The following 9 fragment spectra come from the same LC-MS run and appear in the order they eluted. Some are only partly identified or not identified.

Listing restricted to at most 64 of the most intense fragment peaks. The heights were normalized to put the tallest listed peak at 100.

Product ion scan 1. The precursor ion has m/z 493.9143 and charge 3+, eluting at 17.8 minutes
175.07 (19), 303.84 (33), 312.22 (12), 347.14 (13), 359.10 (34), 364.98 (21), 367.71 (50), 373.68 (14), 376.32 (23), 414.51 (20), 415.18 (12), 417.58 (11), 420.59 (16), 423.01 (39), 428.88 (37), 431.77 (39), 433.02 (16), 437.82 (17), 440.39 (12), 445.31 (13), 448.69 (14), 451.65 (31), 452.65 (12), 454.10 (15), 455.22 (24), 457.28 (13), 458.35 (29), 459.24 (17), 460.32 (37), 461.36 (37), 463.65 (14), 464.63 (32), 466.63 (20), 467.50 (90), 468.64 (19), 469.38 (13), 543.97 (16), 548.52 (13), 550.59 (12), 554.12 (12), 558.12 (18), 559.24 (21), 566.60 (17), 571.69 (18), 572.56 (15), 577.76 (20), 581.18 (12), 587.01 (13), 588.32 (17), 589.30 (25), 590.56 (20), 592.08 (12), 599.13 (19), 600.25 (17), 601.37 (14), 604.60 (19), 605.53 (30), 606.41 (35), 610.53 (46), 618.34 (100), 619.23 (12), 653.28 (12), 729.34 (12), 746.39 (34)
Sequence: QHVLQQQQEE(+57.02)R
ID confidence: weak, 40%
Could also be: QHVLQQQQE(+57.02)ER (very weak, 25%)
These differ only in where the modification sits.
Ions assigned (best match):
175.07	y1
303.84	b5++
367.71	b6++
373.68	y5++
431.77	b7++
437.82	y6++
451.65	y10+++
460.32	b4-H2O
606.41	b5
618.34	y4
619.23	y4 M+1
653.28	b10++
746.39	y5

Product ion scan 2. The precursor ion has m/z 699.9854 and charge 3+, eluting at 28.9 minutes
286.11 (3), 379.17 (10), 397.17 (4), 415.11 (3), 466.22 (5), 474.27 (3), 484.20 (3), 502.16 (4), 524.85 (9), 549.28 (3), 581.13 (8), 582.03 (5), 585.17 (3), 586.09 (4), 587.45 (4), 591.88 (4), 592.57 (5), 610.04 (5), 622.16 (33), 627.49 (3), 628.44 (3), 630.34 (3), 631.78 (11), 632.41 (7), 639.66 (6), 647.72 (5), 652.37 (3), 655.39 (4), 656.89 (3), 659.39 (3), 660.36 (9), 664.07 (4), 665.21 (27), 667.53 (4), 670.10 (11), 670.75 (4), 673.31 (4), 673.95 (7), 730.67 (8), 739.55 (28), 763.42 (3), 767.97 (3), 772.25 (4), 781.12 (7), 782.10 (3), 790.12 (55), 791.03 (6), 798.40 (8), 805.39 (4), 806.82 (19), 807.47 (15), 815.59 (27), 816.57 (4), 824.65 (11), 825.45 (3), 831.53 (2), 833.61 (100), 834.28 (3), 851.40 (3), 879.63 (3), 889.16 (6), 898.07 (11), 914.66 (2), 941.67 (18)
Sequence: ESSESTNTTIEDEDTK(+57.02)VR
ID confidence: very weak, 10%
Could also be: ESSESTNTTIEDE(+57.02)DTKVR (very weak, 10%); ESSESTNTTIEDED(+57.02)TKVR (very weak, 5%); ESSESTNTTIE(+57.02)DEDTKVR (very weak, 5%)
These differ only in where the modification sits.
Ions assigned (best match):
286.11	b3-H2O
524.85	y8++
622.16	y16-H2O+++
631.78	y10++
739.55	y12++
790.12	y13++
824.65	y14-H2O++
833.61	y14++
898.07	y15++
941.67	y16++

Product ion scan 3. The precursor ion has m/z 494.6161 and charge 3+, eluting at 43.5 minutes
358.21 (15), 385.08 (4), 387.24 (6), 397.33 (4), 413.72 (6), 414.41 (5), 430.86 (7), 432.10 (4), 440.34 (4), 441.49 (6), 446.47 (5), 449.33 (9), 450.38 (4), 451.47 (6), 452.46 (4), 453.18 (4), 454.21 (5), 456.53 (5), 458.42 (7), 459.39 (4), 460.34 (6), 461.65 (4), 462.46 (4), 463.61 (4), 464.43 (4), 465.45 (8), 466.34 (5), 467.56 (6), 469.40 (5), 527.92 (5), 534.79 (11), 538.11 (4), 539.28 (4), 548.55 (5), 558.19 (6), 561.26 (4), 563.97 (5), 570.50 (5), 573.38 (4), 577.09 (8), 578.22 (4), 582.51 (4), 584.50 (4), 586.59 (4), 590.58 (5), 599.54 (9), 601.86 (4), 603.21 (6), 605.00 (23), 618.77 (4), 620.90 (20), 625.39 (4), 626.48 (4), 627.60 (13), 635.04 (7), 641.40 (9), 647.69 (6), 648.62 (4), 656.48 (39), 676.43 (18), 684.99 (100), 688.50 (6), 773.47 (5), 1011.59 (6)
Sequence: no peptide assigned

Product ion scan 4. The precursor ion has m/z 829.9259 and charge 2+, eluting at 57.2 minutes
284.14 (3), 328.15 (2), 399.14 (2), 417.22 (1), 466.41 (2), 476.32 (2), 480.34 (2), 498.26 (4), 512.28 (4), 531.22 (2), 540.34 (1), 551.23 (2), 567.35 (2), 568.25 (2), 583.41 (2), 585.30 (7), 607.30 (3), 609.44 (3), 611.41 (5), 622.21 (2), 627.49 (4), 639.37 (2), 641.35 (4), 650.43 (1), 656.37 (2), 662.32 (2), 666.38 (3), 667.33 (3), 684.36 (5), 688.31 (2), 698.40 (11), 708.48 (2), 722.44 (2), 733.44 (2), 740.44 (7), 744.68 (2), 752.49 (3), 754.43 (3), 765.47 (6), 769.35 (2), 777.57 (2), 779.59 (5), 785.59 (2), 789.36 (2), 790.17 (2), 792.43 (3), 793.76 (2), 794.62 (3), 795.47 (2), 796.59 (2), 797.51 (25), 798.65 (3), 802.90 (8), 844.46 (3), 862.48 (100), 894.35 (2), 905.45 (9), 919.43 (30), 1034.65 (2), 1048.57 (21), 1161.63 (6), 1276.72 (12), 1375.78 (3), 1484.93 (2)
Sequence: AVLVDLE(+57.02)PGTMDSVR
ID confidence: moderate, 75%
Could also be: none close
Ions assigned:
284.14	b3
476.32	y4
480.34	b5-H2O
498.26	b5
607.30	y5
611.41	b6
765.47	y7
779.59	b7-H2O
794.62	y14++
797.51	b7
798.65	b7 M+1
844.46	y8-H2O
862.48	y8
1034.65	b10-H2O
1048.57	y9
1161.63	y10
1276.72	y11
1375.78	y12

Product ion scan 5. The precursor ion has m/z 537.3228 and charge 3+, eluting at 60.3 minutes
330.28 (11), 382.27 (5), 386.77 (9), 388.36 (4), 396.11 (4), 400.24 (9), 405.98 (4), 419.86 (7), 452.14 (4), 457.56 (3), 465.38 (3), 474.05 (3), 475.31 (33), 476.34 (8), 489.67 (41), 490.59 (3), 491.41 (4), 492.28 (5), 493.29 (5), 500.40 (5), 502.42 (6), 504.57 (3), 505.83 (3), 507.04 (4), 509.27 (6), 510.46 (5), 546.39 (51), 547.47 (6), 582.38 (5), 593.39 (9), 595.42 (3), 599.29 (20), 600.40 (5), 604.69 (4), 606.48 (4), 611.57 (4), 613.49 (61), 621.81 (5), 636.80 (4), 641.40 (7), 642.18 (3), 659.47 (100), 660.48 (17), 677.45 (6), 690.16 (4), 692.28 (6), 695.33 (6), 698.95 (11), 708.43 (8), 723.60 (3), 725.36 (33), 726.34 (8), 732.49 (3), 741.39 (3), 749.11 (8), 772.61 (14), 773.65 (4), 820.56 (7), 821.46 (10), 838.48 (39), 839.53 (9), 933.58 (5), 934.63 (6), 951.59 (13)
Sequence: (+27.99)-DLKPENLLLASKLK
ID confidence: strong, 85%
Could also be: none close
Share of listed intensity explained: 70%
Ions assigned:
330.28	y6++
386.77	y7++
388.36	y3
475.31	y4
489.67	y13+++
500.40	y9++
546.39	y5
547.47	y5 M+1
593.39	b5-H2O
613.49	y11++
659.47	y6
660.48	y6 M+1
677.45	y12++
708.43	b6-NH3
725.36	b6
726.34	b6 M+1
732.49	b13++
772.61	y7
773.65	y7 M+1
821.46	b7-NH3
838.48	b7
839.53	b7 M+1
951.59	b8

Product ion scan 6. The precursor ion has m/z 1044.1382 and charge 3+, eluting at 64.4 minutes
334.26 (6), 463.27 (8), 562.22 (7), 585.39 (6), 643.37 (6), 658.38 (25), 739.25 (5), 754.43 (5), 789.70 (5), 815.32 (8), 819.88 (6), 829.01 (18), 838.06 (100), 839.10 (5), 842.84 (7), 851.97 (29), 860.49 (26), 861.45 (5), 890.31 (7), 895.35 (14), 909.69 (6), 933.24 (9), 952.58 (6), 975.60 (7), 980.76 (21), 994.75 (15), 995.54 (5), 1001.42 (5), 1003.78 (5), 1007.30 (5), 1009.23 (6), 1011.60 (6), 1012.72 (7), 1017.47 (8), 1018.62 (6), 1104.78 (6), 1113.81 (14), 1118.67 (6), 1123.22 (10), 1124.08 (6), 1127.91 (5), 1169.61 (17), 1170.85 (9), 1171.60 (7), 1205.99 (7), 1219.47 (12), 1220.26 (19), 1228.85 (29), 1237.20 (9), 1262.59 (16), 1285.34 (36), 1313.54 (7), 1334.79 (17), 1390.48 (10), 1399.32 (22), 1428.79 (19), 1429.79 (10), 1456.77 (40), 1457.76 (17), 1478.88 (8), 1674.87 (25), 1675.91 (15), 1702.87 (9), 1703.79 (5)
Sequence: FWEVIS(+27.99)DEHGIDPTGSYHGDSDLQLER
ID confidence: strong, 85%
Could also be: none close
Share of listed intensity explained: 65%
Ions assigned:
334.26	b2
463.27	b3
562.22	b4
585.39	y10++
658.38	y5
789.70	y14++
829.01	y15-H2O++
838.06	y15++
860.49	y7
861.45	y7 M+1
895.35	y16++
933.24	y25+++
975.60	y8
980.76	y18++
1113.81	y20++
1169.61	y10
1171.60	b9
1228.85	y22++
1237.20	b22++
1285.34	y23++
1334.79	y24++
1399.32	y25++
1428.79	a12
1456.77	b12
1457.76	b12 M+1
1478.88	b26++
1674.87	y15
1675.91	y15 M+1

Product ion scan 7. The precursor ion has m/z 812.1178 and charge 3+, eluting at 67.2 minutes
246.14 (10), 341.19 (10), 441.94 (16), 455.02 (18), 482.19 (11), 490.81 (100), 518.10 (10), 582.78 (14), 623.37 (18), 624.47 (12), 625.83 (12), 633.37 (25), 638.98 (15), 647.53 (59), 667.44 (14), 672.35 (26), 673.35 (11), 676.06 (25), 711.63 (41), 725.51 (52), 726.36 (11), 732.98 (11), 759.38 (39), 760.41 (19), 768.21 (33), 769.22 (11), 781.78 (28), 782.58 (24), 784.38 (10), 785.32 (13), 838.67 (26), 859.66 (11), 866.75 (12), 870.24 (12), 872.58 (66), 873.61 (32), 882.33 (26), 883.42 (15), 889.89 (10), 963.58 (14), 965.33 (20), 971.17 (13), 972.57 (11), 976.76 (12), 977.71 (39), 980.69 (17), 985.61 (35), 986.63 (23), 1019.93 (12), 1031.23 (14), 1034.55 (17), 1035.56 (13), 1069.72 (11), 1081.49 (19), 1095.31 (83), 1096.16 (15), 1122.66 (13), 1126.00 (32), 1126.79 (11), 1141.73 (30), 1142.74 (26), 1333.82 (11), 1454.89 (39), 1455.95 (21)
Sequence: (+27.99)-RLVSRPQDALEGVILSPSLEAR
ID confidence: moderate, 75%
Could also be: RLVS(+27.99)RPQDALEGVILSPSLEAR (very weak, 5%)
These differ only in where the modification sits.
Ions assigned (best match):
246.14	y2
490.81	b8++
623.37	b5-NH3
647.53	b11++
672.35	y6
673.35	y6 M+1
676.06	b12++
725.51	b13++
759.38	y7
760.41	y7 M+1
838.67	b15++
872.58	y8
873.61	y8 M+1
882.33	b16++
963.58	b8-NH3
965.33	b18-H2O++
980.69	b8
985.61	y9
986.63	y9 M+1
1019.93	y19++
1034.55	b9-NH3
1035.56	b9-NH3 M+1
1095.31	b20++
1126.00	y21++
1141.73	y11
1142.74	y11 M+1
1454.89	y14
1455.95	y14 M+1

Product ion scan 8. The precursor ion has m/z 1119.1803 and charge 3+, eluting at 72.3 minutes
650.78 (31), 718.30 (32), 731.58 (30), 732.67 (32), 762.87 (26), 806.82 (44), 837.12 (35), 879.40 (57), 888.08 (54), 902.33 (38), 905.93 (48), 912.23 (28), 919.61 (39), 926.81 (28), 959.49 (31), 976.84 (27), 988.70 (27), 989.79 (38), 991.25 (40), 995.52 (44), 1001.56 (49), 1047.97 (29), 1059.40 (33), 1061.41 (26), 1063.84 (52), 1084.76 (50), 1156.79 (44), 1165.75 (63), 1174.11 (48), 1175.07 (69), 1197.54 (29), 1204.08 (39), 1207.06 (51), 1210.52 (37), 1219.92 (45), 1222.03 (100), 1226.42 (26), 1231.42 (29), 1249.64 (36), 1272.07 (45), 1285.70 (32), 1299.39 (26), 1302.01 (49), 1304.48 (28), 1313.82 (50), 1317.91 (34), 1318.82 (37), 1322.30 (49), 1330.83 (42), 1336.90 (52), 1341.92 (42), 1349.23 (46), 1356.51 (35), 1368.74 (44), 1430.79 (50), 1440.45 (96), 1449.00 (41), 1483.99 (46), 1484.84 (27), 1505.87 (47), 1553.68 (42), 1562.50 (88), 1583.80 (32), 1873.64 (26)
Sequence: (+27.99)-ESESC(+57.02)DC(+57.02)LQGFQLTHSLGGGTGSGMGTLLISK
ID confidence: very weak, 25%
Could also be: ESES(+27.99)C(+57.02)DC(+57.02)LQGFQLTHSLGGGTGSGMGTLLISK (very weak, 10%)
These differ only in where the modification sits.
Ions assigned (best match):
731.58	y7
837.12	y18++
919.61	y9
988.70	y10-H2O
1174.11	y24++
1304.48	b25-NH3++ or b25-H2O++
1341.92	b26++
1449.00	b28++ or y16

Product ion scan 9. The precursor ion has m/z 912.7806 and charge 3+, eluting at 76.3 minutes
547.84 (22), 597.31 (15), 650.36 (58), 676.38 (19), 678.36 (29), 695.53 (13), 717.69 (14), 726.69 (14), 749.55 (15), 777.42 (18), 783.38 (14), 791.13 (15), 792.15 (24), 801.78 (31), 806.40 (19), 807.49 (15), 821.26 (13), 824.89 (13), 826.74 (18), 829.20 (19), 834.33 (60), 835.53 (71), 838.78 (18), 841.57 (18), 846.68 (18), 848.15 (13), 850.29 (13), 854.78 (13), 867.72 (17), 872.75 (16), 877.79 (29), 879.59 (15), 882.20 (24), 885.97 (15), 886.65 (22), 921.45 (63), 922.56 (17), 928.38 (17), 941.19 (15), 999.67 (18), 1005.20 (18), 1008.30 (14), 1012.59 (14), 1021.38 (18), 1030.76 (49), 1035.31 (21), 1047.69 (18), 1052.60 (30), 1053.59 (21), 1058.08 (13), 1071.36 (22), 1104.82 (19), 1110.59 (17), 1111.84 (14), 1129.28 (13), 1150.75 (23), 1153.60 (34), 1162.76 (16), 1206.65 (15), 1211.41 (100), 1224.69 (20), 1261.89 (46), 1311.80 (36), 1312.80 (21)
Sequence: LTTPTYGDLNHLVSATMS(+27.99)GVTTC(+57.02)LR
ID confidence: very weak, 30%
Could also be: LTTPTYGDLNHLVSATMSGVT(+27.99)TC(+57.02)LR (very weak, 25%); LTTPTYGDLNHLVSATMSGVTT(+27.99)C(+57.02)LR (very weak, 25%)
These differ only in where the modification sits.
Ions assigned (best match):
650.36	y5
749.55	y6
806.40	y7
921.45	y8
922.56	y8 M+1
1030.76	y19++
1052.60	y9
1053.59	y9 M+1
1153.60	y10
1162.76	y21++
1206.65	y11-H2O
1211.41	y22++
1224.69	y11
1261.89	y23++
1311.80	y12
1312.80	y12 M+1

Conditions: Organisms in this study: Mus musculus and Rattus norvegicus. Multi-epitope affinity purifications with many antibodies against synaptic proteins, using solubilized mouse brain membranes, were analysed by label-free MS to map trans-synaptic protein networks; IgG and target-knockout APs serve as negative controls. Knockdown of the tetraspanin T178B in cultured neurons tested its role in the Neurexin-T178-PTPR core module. Brain or neuron membrane fractions solubilized in CL-91, affinity-purified, run briefly on SDS-PAGE, lanes cut in two sections, in-gel trypsin digest; nanoLC C18, acetic acid/acetonitrile gradient, Orbitrap Elite (CID top10) or Q Exactive HF-X (HCD top25), positive mode. Conditions of this sample: material: brain membrane fraction; treatment: affinity purification with anti-RTN4R; method: Orbitrap Elite, CID top10. Enzymatic digestion was performed using trypsin. Fragment m/z values are accurate only to about 0.5.